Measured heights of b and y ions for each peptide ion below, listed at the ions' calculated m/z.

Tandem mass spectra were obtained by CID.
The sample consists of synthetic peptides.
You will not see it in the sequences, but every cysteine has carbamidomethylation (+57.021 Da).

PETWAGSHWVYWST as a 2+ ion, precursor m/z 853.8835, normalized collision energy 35
328.150[2] b3
393.177[8] y3
433.693[1] b8²⁺
514.230[3] b4
526.733[2] b9²⁺
556.240[15] y4
576.267[4] b10²⁺
585.267[3] b5
597.272[1] y10²⁺
642.288[1] b6
655.309[3] y5
657.799[26] b11²⁺
690.312[2] y11²⁺
729.320[9] b7
750.838[82] b12²⁺
794.354[54] b13²⁺
805.357[1] y13²⁺
841.388[5] y6
866.379[6] b8
978.447[5] y7
1052.458[14] b9
1065.479[3] y8
1122.500[10] y9
1151.527[100] b10
1193.537[7] y10
1314.590[83] b11
1379.617[3] y11
1480.664[4] y12
1500.670[14] b12

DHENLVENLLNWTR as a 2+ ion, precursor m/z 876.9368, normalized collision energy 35
253.093[6] b2
276.167[5] y2
382.136[13] b3
419.190[1] b7²⁺
462.246[21] y3
476.212[1] b8²⁺
496.179[14] b4
523.275[1] y8²⁺
532.754[1] b9²⁺
572.809[1] y9²⁺
576.289[55] y4
589.296[1] b10²⁺
609.263[40] b5
629.351[1] y10²⁺
646.318[1] b11²⁺
686.373[1] y11²⁺
689.373[35] y5
708.331[47] b6
739.357[1] b12²⁺
750.894[1] y12²⁺
789.881[1] b13²⁺
802.457[19] y6
819.423[27] y13²⁺
837.374[26] b7
916.500[43] y7
951.417[10] b8
1045.542[100] y8
1064.501[29] b9
1144.611[79] y9
1177.585[38] b10
1257.695[19] y10
1291.628[17] b11
1371.738[32] y11
1477.707[12] b12
1500.781[25] y12
1578.755[5] b13
1637.839[1] y13

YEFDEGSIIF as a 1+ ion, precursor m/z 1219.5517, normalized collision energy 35
392.254[3] y3
440.182[5] b3
479.286[1] y4
536.308[1] y5
555.209[12] b4
665.350[7] y6
684.251[7] b5
741.273[8] b6
780.377[3] y7
828.305[14] b7
927.446[7] y8
941.389[100] b8
1054.473[95] b9
1056.488[1] y9

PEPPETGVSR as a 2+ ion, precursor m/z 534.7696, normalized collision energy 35
175.119[1] y1
227.103[7] b2
262.151[1] y2
324.155[1] b3
361.219[1] y3
373.196[1] y7²⁺
418.241[1] y4
421.208[1] b4
421.722[100] y8²⁺
486.243[1] y9²⁺
519.289[1] y5
550.251[1] b5
648.331[1] y6
651.298[1] b6
708.320[1] b7
745.384[2] y7
842.437[22] y8
894.420[1] b9
971.479[1] y9

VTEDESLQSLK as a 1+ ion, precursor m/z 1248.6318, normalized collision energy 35
347.229[1] y3
445.193[22] b4
475.287[67] y4
574.235[31] b5
588.372[37] y5
661.268[11] b6
675.404[100] y6
774.352[26] b7
804.446[96] y7
902.410[34] b8
919.473[46] y8
989.442[12] b9
1048.516[9] y9
1102.526[4] b10
1149.563[2] y10

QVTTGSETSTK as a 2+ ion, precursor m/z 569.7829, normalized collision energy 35
228.134[2] b2
248.160[25] y2
329.182[5] b3
335.193[30] y3
355.172[9] y7²⁺
405.696[12] y8²⁺
430.230[16] b4
436.240[41] y4
456.219[100] y9²⁺
487.251[10] b5
505.754[9] y10²⁺
565.283[16] y5
652.315[23] y6
703.326[34] b7
709.336[70] y7
810.384[24] y8
891.405[3] b9
911.432[5] y9
992.453[8] b10

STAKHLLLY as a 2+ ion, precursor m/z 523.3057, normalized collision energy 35
182.081[7] y1
189.087[4] b2
260.124[1] b3
263.143[1] b5²⁺
295.165[26] y2
319.685[2] b6²⁺
329.700[1] y5²⁺
376.227[19] b7²⁺
388.219[1] b4
393.747[1] y6²⁺
408.249[2] y3
429.266[8] y7²⁺
432.769[100] b8²⁺
479.790[2] y8²⁺
638.362[10] b6
658.392[2] y5
751.446[44] b7
786.487[3] y6
857.524[5] y7
864.530[10] b8

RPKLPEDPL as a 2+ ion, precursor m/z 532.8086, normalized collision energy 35
229.155[60] y2
254.161[9] b2
296.700[1] b5²⁺
344.182[7] y3
361.221[3] b6²⁺
382.256[2] b3
418.735[40] b7²⁺
454.758[1] y8²⁺
467.261[7] b8²⁺
473.224[1] y4
495.340[18] b4
570.277[12] y5
592.393[1] b5
683.361[2] y6
721.436[10] b6
811.456[7] y7
836.462[100] b7
908.509[1] y8
933.515[1] b8

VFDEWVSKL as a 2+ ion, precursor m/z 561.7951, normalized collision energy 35
247.144[28] b2
260.197[14] y2
347.229[31] y3
362.171[12] b3
446.297[19] y4
491.214[19] b4
496.248[100] b8²⁺
512.261[4] y8²⁺
632.377[14] y5
677.293[46] b5
761.419[13] y6
776.361[84] b6
863.393[42] b7
876.446[89] y7
991.488[59] b8
1023.515[8] y8

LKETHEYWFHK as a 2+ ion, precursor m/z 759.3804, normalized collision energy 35
242.186[14] b2
284.172[17] y2
371.229[30] b3
390.695[2] y5²⁺
431.240[23] y3
451.224[3] b7²⁺
455.216[2] y6²⁺
472.277[14] b4
523.746[7] y7²⁺
574.270[5] y8²⁺
609.336[34] b5
617.319[45] y4
638.791[36] y9²⁺
686.328[100] b10²⁺
702.838[26] y10²⁺
738.378[84] b6
780.383[47] y5
901.441[43] b7
909.425[40] y6
1046.484[61] y7
1087.521[42] b8
1147.532[52] y8
1234.589[69] b9
1276.575[52] y9
1371.648[30] b10

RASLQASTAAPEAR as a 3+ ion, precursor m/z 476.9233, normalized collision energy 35
158.092[1] b3²⁺
175.119[4] y1
188.103[1] y3²⁺
228.146[2] b2
236.629[21] y4²⁺
246.156[66] y2
272.148[9] y5²⁺
278.664[3] b5²⁺
307.666[4] y6²⁺
314.182[11] b6²⁺
357.698[22] b7²⁺
358.190[20] y7²⁺
375.199[5] y3
401.706[10] y8²⁺
408.222[31] b8²⁺
428.262[7] b4
437.225[4] y9²⁺
443.741[81] b9²⁺
472.251[61] y4
479.259[1] b10²⁺
501.254[1] y10²⁺
527.786[4] b11²⁺
543.289[100] y5
556.320[8] b5
592.307[5] b12²⁺
601.312[6] y12²⁺
614.326[60] y6
627.357[13] b6
636.831[2] y13²⁺
714.389[6] b7
715.373[17] y7
802.405[4] y8
815.437[5] b8
873.442[2] y9
886.474[6] b9
957.511[6] b10
1054.564[1] b11

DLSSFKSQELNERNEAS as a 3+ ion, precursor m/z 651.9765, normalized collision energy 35
229.118[6] b2
306.130[1] y3
316.150[2] b3
353.162[1] y6²⁺
383.193[1] b7²⁺
403.182[1] b4
410.183[1] y7²⁺
420.173[1] y4
447.222[1] b8²⁺
466.725[2] y8²⁺
511.743[3] b9²⁺
531.247[1] y9²⁺
550.251[3] b5
568.285[7] b10²⁺
576.274[4] y5
595.276[2] y10²⁺
625.307[5] b11²⁺
638.792[1] y11²⁺
678.346[1] b6
689.828[2] b12²⁺
702.839[3] y12²⁺
705.316[3] y6
765.378[1] b7
767.878[6] b13²⁺
776.374[7] y13²⁺
819.359[15] y7
819.890[15] y14²⁺
824.900[5] b14²⁺
863.406[62] y15²⁺
889.421[56] b15²⁺
893.436[1] b8
924.940[100] b16²⁺
932.443[1] y8
1022.479[3] b9
1061.486[1] y9
1135.563[1] b10
1534.750[1] b13

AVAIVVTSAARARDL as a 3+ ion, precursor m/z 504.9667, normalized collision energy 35
171.113[4] b2
202.119[1] y3²⁺
242.150[4] b3
247.129[1] y2
351.206[1] y6²⁺
355.234[4] b4
386.725[2] y7²⁺
403.230[1] y3
430.241[3] y8²⁺
454.302[3] b5
474.267[1] y4
480.765[2] y9²⁺
520.317[1] b11²⁺
530.299[13] y10²⁺
553.371[1] b6
579.833[19] y11²⁺
630.368[1] y5
633.886[1] b13²⁺
636.375[10] y12²⁺
654.419[1] b7
671.894[100] y13²⁺
691.399[1] b14²⁺
701.405[1] y6
721.428[1] y14²⁺
741.451[1] b8
772.442[1] y7
812.488[1] b9
859.474[1] y8
883.525[1] b10
960.522[1] y9

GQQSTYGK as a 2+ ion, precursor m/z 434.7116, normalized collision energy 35
147.113[2] y1
186.087[35] b2
204.134[5] y2
278.142[1] y5²⁺
314.146[9] b3
342.172[5] y6²⁺
367.198[7] y3
401.178[3] b4
406.201[8] y7²⁺
468.245[6] y4
502.226[2] b5
555.277[34] y5
665.289[8] b6
683.336[100] y6
722.310[3] b7
811.394[1] y7